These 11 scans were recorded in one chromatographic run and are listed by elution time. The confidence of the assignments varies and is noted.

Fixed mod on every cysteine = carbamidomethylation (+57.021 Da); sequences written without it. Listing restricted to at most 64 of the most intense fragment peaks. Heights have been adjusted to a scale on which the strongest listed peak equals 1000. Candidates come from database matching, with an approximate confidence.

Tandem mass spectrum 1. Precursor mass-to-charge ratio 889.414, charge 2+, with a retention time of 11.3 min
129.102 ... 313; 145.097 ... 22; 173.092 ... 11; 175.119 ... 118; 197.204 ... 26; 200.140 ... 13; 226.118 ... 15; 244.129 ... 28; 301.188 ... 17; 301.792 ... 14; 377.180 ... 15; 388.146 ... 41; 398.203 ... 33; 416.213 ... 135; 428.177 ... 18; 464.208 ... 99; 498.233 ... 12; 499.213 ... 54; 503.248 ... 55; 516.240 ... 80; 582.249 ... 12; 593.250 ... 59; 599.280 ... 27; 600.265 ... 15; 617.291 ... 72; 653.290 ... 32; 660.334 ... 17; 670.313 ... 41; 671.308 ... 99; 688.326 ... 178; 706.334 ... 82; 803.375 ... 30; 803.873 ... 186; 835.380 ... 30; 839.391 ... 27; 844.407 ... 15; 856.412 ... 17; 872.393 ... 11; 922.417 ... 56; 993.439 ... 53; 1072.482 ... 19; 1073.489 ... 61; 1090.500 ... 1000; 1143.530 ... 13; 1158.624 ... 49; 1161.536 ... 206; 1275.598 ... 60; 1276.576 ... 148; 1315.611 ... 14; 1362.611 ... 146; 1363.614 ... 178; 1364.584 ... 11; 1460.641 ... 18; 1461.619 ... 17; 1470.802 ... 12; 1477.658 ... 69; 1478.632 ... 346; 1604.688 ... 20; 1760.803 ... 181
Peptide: TAKDSNAPASELESSDR
Probability: 0.99
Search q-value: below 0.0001
Order taken from the database: T1-A2, S15-D16
Fragment ions: 1090.500 = y10+, 1161.536 = y11+, 688.326 = b7+, 1363.614 = y13+ iso1, 1362.611 = y13+, 416.213 = b4+, 175.119 = y1+, 464.208 = y4+, 671.308 = b7-NH3+, 706.334 = y6+, 617.291 = b6+, 1477.658 = y14+, 1073.489 = y10-NH3+, 1275.598 = y12+, 593.250 = y5+, 922.417 = y8+, 503.248 = b5+, 993.439 = y9+, 670.313 = b7-H2O+, 388.146 = int. DSNA, 398.203 = b4-H2O+, 803.375 = y15++, 835.380 = y7+, 244.129 = int. KD, 839.391 = b9-NH3+, 599.280 = b6-H2O+, 145.097 = a2+, 1072.482 = b11+, 1460.641 = y14-NH3+, 856.412 = b9+, 301.188 = b3+, 660.334 = a7+, 600.265 = b6-NH3+, 377.180 = y3+, 200.140 = int. AK, 1143.530 = y11-H2O+, 173.092 = b2+

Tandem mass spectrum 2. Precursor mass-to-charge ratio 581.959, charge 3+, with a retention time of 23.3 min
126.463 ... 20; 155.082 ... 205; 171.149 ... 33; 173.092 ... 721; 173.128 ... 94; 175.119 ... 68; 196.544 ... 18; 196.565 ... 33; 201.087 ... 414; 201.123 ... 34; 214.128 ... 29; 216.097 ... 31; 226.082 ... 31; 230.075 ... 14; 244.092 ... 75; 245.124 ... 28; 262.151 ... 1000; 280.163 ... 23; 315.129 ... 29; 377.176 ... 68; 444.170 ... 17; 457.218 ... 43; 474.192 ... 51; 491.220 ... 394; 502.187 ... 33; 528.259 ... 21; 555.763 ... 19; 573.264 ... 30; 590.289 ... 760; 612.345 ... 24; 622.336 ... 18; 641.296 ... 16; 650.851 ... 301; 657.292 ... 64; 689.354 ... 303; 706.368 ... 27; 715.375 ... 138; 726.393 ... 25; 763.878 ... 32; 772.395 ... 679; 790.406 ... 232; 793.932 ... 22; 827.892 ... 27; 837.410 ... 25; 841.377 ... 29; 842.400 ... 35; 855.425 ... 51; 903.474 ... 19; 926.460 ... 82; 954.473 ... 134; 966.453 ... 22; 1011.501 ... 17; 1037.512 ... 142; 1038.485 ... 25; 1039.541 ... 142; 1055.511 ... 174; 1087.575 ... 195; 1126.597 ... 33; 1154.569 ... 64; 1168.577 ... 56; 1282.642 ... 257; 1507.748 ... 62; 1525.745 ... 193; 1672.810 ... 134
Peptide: AENEGRPSLTVVNDSR
Probability: 0.99
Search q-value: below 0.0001
Order taken from the database: P7-S8
Fragment ions: 262.151 = y2+, 590.289 = y5+, 173.092 = a2+, 772.395 = y14++, 201.087 = b2+, 491.220 = y4+, 689.354 = y6+, 650.851 = y12++, 790.406 = y7+, 1087.575 = y10+, 1525.745 = y14-H2O+, 1055.511 = b10+, 1037.512 = b10-H2O+, 715.375 = y13++, 954.473 = b9+, 1672.810 = y15+, 173.128 = int. SL-CO, 244.092 = int. EN, 175.119 = y1+, 377.176 = y3+, 1154.569 = b11+, 657.292 = b6+, 474.192 = y4-NH3+, 457.218 = int. NEGR, 201.123 = int. SL, 763.878 = y14-NH3++, 226.082 = int. EN-H2O, 216.097 = int. EN-CO, 573.264 = y5-NH3+, 841.377 = b8+, 315.129 = b3+, 214.128 = int. GR, 245.124 = y2-NH3+, 706.368 = y13-H2O++, 1038.485 = b10-NH3+, 528.259 = b10++, 903.474 = y8+, 622.336 = y11++, 444.170 = b4+, 230.075 = int. ND

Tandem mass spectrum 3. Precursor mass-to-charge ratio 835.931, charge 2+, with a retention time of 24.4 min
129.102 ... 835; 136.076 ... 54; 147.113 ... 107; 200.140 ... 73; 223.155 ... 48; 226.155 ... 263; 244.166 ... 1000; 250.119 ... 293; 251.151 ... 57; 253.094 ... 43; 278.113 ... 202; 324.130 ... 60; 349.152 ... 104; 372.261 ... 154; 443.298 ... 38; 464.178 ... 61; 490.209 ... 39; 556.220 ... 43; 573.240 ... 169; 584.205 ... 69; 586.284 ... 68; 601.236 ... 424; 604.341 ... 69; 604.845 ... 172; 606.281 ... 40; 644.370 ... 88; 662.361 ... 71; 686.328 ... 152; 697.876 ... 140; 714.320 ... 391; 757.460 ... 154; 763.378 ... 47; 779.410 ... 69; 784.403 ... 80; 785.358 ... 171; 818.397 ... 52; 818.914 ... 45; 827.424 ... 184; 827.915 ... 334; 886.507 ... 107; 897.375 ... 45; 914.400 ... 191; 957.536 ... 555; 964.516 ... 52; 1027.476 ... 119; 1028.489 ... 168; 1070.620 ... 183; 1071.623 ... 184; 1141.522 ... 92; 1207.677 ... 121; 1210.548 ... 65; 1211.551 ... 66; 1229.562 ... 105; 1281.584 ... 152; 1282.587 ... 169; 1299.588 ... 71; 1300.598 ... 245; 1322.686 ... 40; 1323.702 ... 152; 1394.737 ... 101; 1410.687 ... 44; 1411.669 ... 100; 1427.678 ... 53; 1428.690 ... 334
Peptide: NYADHIAELNSAKPK
Probability: 0.99
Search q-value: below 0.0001
Order taken from the database: N1-Y2
Fragment ions: 244.166 = y2+, 129.102 = y1-H2O+, 957.536 = y9+, 601.236 = b5+, 714.320 = b6+, 250.119 = a2+, 226.155 = y2-H2O+, 278.113 = b2+, 914.400 = b8+, 1071.623 = y10+ iso1, 827.424 = prec-NH3++, 1070.620 = y10+, 785.358 = b7+, 1282.587 = b12-NH3+, 573.240 = a5+, 757.460 = y7+, 372.261 = y3+, 1281.584 = b12-H2O+, 686.328 = a6+, 1207.677 = y11+, 1027.476 = b9+, 886.507 = y8+, 147.113 = y1+, 349.152 = b3+, 1141.522 = b10+, 644.370 = y6+, 200.140 = int. AK, 1299.588 = b12+, 584.205 = b5-NH3+, 604.341 = y11++, 1211.551 = b11-H2O+ iso1, 1210.548 = b11-H2O+, 464.178 = b4+, 324.130 = int. ADH, 251.151 = int. HI, 136.076 = Y immonium, 1427.678 = b13+, 223.155 = int. HI-CO, 897.375 = b8-NH3+, 253.094 = int. DH, 443.298 = y4+

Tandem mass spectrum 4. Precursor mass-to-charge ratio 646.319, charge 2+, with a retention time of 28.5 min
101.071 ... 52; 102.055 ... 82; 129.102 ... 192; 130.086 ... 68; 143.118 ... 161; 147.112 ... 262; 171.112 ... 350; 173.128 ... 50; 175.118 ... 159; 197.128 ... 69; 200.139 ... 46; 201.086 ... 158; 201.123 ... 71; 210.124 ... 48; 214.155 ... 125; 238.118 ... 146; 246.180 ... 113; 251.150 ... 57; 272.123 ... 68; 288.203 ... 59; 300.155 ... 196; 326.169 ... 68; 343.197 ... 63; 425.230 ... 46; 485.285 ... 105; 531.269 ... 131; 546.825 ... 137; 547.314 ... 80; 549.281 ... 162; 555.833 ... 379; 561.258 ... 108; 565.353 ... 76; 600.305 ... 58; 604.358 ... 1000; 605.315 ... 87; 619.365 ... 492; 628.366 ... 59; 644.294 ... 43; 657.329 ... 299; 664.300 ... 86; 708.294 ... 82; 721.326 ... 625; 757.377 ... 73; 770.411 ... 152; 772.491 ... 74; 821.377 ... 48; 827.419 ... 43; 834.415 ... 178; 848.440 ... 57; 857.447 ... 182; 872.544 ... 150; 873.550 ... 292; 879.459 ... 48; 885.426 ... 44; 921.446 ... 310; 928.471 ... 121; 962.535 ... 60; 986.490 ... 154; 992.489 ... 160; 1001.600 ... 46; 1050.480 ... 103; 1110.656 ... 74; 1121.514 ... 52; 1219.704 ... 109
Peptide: QITQLM[Oxidation]GDVDR
Probability: 0.90
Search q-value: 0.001
Order taken from the database: Q1-I2, G7-D10
Fragment ions: 175.118 = y1+, 986.490 = y9-CH4SO+, 214.155 = a2+, 561.258 = y5+, 1050.480 = y9+, 708.294 = y6+, 757.377 = y7-CH4SO+, 326.169 = b3-NH3+, 343.197 = b3+, 101.071 = a1+, 821.377 = y7+, 644.294 = y6-CH4SO+

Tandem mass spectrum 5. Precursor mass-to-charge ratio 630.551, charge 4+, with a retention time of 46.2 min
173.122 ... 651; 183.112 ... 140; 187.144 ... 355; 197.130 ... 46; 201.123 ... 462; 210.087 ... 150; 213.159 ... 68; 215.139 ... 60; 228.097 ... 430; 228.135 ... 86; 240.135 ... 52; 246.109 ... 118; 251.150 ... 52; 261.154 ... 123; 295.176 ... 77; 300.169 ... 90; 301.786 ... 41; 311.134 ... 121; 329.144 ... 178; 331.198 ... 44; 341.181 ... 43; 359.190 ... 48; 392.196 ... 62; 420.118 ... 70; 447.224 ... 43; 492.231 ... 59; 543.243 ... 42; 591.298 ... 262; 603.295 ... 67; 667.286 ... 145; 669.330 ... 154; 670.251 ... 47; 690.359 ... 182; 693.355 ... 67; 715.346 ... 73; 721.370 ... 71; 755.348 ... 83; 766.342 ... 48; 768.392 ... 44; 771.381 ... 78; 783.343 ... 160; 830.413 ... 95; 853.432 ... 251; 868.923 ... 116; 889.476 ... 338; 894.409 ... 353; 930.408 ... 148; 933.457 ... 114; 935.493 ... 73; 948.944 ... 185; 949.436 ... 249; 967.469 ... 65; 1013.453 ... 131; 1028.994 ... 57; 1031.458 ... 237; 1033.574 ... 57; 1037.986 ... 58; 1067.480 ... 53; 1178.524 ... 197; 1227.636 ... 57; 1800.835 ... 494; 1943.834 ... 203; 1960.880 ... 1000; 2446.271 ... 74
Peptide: VTGSTICGSDLHLFHGAVM[Oxidation]QMNK
Probability: 0.80
Competing matches: VTGSTICGSDLHLFHGAVMQM[Oxidation]NK, probability 0.10
The doubt is over which residue is modified.
Fragment ions (best match): 1960.880 = y17+, 1800.835 = y16+, 201.123 = b2+, 228.097 = int. TGS-H2O, 894.409 = y8+, 1031.458 = y9+, 1943.834 = y17-NH3+, 1178.524 = y10+, 667.286 = y5+, 183.112 = b2-H2O+, 261.154 = y2+, 246.109 = int. TGS, 830.413 = y8-CH4SO+, 771.381 = y13++, 420.118 = int. CGSD, 967.469 = y9-CH4SO+, 392.196 = y3+, 240.135 = b3-H2O+, 766.342 = y6+, 359.190 = int. GSTI

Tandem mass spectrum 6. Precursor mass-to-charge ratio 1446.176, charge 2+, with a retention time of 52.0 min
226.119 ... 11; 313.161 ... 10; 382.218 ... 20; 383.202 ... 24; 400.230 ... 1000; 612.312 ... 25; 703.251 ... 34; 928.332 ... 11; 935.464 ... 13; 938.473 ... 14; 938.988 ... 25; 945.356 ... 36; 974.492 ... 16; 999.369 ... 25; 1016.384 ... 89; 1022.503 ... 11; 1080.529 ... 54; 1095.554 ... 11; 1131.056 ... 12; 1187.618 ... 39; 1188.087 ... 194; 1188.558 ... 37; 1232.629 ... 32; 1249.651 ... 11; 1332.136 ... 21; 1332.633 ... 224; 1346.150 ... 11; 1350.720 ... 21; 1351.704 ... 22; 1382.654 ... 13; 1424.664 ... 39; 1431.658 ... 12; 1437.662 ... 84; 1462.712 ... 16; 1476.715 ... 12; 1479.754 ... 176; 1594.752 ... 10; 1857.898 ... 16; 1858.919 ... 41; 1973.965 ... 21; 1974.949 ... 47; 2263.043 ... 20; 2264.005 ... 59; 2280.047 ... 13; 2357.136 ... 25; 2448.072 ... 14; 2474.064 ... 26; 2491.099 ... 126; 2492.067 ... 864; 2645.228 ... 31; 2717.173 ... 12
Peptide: [Acetyl]-ADSSDNANQAPAIDETPISPSRPDPQR
Probability: 0.90
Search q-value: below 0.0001
Order taken from the database: A1-D2, S3-A7, N8-Q9, P11-I13, P17-R22, P23-D24, P25-R27
Fragment ions: 400.230 = y3+, 1479.754 = y13+, 1016.384 = b10+, 1437.662 = prec-NH3++, 1858.919 = y17-NH3+, 945.356 = b9+, 703.251 = b7+, 1232.629 = y11-NH3+, 2645.228 = y25-H2O+, 2474.064 = b24-H2O+, 2357.136 = y22-NH3+, 999.369 = b10-NH3+, 612.312 = y5+, 383.202 = y3-NH3+, 1350.720 = y12+, 1332.136 = y25++, 2263.043 = b22-NH3+, 382.218 = y3-H2O+, 1462.712 = y13-NH3+, 938.473 = y17++, 2280.047 = b22+, 935.464 = y8-NH3+, 928.332 = b9-NH3+, 1249.651 = y11+, 226.119 = int. PQ, 1022.503 = y9-NH3+, 1594.752 = y14+

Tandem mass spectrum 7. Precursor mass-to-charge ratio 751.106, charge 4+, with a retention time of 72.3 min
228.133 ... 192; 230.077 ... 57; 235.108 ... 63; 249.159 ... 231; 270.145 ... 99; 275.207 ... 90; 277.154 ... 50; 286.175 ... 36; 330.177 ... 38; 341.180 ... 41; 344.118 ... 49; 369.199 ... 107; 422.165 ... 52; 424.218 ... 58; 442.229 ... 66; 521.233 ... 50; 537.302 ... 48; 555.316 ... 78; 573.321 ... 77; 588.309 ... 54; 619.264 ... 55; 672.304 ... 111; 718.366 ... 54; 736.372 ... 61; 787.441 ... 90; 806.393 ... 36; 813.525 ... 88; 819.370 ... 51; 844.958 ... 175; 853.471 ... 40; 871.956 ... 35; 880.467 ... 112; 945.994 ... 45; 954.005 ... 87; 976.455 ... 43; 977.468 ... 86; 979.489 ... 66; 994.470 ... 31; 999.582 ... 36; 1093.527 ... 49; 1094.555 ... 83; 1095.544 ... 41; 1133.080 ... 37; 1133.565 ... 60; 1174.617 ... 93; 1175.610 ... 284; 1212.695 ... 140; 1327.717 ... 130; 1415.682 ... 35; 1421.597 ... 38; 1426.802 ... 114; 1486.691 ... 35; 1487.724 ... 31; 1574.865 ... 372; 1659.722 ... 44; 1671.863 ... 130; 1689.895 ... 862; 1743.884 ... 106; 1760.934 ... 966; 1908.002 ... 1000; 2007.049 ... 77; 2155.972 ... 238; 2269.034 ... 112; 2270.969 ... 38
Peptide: YIDNNLLGLYYHTGLDESTFSTDHGR
Probability: 0.90
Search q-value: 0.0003
Order taken from the database: Y1-I2, D3-L6, G8-Y11, H12-T19, S21-D23, H24-R26
Fragment ions: 2155.972 = y19+, 249.159 = a2+, 2269.034 = y20+, 672.304 = y6+, 369.199 = y3+, 819.370 = y7+, 277.154 = b2+, 1659.722 = y15+

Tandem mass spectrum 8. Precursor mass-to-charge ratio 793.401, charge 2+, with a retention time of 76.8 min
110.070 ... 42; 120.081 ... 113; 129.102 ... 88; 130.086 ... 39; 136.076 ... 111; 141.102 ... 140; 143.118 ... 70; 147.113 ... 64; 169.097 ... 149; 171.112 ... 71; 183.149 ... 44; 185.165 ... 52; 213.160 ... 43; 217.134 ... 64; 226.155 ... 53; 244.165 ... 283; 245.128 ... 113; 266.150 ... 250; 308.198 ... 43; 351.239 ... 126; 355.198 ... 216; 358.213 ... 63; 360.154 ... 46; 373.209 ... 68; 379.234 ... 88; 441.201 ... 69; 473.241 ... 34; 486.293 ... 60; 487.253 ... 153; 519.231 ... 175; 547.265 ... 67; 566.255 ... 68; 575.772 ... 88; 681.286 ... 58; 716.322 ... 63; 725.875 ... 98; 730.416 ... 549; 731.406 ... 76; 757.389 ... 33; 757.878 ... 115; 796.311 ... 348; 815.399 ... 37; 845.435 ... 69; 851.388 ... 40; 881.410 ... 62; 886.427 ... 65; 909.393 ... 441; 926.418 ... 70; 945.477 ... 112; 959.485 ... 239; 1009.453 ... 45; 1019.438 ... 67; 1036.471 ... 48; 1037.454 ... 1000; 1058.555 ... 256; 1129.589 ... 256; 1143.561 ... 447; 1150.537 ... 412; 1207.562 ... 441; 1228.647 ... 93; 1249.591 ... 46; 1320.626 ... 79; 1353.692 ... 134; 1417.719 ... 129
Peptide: APPIPTMM[Oxidation]ALPGMSR
Probability: 0.45
Competing matches: APPIPTM[Oxidation]MALPGMSR, probability 0.40
The doubt is over which residue is modified.
Fragment ions (best match): 1143.561 = y11-CH4SO+, 1207.562 = y11+, 266.150 = b3+, 169.097 = b2+, 141.102 = a2+, 1353.692 = y13-CH4SO+, 351.239 = a4+, 757.878 = y14++, 725.875 = y14-CH4SO++, 379.234 = b4+, 547.265 = y5+, 1009.453 = y9+
Likely also present: NAIEHDDIQIVAVNDPFIEPK, 3+, precursor 793.07. Ions: 147.113 = y1+, 244.165 = y2+, 373.209 = y3+, 486.293 = y4+, 730.416 = y6+, 845.435 = y7+, 959.485 = y8+, 1036.471 = b9+, 1058.555 = y9+, 1129.589 = y10+

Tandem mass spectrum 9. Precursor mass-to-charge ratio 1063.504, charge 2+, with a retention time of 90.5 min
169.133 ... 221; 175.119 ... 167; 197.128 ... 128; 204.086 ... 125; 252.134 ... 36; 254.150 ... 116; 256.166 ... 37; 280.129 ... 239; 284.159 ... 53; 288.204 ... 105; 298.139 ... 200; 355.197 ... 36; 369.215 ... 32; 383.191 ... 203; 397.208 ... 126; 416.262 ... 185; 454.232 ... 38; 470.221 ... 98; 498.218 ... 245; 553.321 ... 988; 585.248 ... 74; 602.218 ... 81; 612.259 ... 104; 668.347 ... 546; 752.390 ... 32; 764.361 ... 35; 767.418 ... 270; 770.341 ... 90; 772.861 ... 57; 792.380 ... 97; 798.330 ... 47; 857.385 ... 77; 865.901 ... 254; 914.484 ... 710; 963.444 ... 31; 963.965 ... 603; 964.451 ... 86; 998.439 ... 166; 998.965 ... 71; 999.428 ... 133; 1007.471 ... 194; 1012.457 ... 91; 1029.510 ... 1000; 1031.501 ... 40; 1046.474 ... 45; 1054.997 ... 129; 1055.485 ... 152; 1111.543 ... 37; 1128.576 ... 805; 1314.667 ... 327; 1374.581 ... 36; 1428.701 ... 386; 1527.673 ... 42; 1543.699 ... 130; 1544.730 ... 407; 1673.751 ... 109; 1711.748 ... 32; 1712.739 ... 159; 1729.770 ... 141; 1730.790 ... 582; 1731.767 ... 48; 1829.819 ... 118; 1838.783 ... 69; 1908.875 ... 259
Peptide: [Acetyl]-ASPVGEDNWVDFVDHQLR
Probability: 0.99
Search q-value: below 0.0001
Order taken from the database: A1-P3, E6-D7
Fragment ions: 1029.510 = y8+, 553.321 = y4+, 1128.576 = y9+, 914.484 = y7+, 668.347 = y5+, 1428.701 = y11+, 1314.667 = y10+, 767.418 = y6+, 1908.875 = y16-NH3+, 498.218 = int. PVGED, 280.129 = b3-H2O+, 169.133 = int. PV-CO, 383.191 = int. PVGE, 298.139 = b3+, 416.262 = y3+, 175.119 = y1+, 1729.770 = y14+, 1054.997 = prec-NH3++, 197.128 = int. PV, 397.208 = b4+, 254.150 = int. PVG, 288.204 = y2+, 612.259 = int. PVGEDN, 1838.783 = b16+, 284.159 = int. SPV, 454.232 = b5+, 1111.543 = y9-NH3+, 369.215 = a4+

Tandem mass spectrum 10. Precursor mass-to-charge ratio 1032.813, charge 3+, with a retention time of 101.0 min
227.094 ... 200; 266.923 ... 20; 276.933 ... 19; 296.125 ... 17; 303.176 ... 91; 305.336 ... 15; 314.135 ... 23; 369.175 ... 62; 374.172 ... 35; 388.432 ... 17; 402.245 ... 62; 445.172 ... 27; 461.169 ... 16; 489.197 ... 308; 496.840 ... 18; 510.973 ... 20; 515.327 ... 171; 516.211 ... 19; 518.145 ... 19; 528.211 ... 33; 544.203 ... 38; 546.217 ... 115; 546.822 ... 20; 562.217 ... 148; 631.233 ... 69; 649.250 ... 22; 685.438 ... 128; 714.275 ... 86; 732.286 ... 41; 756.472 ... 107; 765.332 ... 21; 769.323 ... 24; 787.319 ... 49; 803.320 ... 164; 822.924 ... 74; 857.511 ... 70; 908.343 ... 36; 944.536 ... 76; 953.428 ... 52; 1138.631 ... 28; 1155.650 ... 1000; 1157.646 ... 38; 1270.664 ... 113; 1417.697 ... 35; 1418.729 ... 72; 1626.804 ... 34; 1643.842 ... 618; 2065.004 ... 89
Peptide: [Gln->pyro-Glu]-QTTM[Oxidation]TSTASDDMAIPEFDPNSTAGILVQR
Probability: 0.99
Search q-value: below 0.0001
Order taken from the database: Q1-T3, T7-I14, P15-F17, P19-N20, G24-I25, Q28-R29
Fragment ions: 1155.650 = y11+, 1643.842 = y15+, 489.197 = int. PEFD, 515.327 = y4+, 803.320 = b8-H2O+, 562.217 = b5+, 685.438 = y6+, 1270.664 = y12+, 756.472 = y7+, 303.176 = y2+, 944.536 = y9+, 857.511 = y8+, 631.233 = b6-H2O+, 402.245 = y3+, 732.286 = b7-H2O+, 544.203 = b5-H2O+, 374.172 = int. PEF, 1626.804 = y15-NH3+, 1138.631 = y11-NH3+, 314.135 = b3+, 649.250 = b6+, 296.125 = b3-H2O+, 461.169 = b4+

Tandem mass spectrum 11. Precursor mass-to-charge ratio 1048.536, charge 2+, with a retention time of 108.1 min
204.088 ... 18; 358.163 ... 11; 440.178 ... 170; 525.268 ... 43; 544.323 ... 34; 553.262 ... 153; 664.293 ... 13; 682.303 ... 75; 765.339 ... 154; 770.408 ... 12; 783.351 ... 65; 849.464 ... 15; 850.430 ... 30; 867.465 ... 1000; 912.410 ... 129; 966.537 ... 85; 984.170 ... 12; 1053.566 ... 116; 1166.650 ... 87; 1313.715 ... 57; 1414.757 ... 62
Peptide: [Gln->pyro-Glu]-QNVDLETFLSVPPEIQQR
Probability: 0.99
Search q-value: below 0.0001
Order taken from the database: Q1-D4, P13-E14, I15-R18
Fragment ions: 867.465 = y7+, 440.178 = b4+, 765.339 = b7-H2O+, 553.262 = b5+, 912.410 = b8-H2O+, 1053.566 = y9+, 1166.650 = y10+, 966.537 = y8+, 682.303 = b6+, 783.351 = b7+, 1414.757 = y12+, 1313.715 = y11+, 525.268 = a5+, 544.323 = y4+, 850.430 = y7-NH3+, 849.464 = y7-H2O+, 664.293 = b6-H2O+, 770.408 = y6+, 358.163 = int. DLE

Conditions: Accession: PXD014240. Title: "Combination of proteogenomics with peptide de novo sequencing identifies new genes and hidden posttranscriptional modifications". The sample was prepared from Sordaria macrospora. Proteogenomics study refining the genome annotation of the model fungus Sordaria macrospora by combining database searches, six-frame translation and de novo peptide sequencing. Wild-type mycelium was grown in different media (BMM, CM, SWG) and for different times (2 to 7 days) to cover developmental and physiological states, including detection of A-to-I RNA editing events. The sample: strain: R19027 (wild type); genotype: wild type; genome: PRJNA391581; material: mycelium; time: 7 days; medium: BMM liquid medium; method: trypsin digestion, pH 8. Peptides were produced with trypsin as the protease.